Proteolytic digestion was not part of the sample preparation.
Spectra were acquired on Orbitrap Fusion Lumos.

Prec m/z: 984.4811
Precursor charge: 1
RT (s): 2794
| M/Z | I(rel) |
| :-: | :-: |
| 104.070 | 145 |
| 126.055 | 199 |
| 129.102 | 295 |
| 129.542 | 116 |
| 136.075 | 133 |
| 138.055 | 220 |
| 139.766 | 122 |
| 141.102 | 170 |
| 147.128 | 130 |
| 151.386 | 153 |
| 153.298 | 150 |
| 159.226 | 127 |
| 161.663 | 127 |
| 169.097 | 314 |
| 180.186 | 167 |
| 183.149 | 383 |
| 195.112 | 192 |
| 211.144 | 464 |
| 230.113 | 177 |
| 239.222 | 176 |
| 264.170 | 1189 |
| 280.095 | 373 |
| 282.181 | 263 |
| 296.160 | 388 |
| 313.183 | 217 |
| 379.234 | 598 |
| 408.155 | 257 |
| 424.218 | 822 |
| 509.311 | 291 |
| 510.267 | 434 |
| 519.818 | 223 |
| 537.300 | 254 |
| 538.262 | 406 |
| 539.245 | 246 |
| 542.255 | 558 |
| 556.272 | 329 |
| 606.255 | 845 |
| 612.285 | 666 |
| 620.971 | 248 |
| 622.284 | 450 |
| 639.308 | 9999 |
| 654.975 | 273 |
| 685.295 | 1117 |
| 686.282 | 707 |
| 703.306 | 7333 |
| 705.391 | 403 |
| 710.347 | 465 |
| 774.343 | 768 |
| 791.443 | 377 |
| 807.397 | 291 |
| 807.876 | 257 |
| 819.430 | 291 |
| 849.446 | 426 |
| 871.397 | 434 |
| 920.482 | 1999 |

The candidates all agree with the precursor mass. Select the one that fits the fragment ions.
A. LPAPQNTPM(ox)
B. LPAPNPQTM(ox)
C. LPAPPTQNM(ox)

It is C, LPAPPTQNM(ox).

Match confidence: 0.99
Peak labels: a2 183.149 | b2 211.144 | y2 280.095 | b3 282.181 | internal-PPT 296.160 | b4 379.234 | y3 408.155 | internal-PPTQ 424.218 | internal-PPTQN 538.262 | y5-CH4SO 542.255 | y5 606.255 | y6-CH4SO 639.308 | y6-H2O 685.295 | y6-NH3 686.282 | y6 703.306 | b7 705.391 | y7-CH4SO 710.347 | y7 774.343 | a8 791.443 | y8-CH4SO 807.397 | b8 819.430 | y8 871.397 | precursor-CH4SO 920.482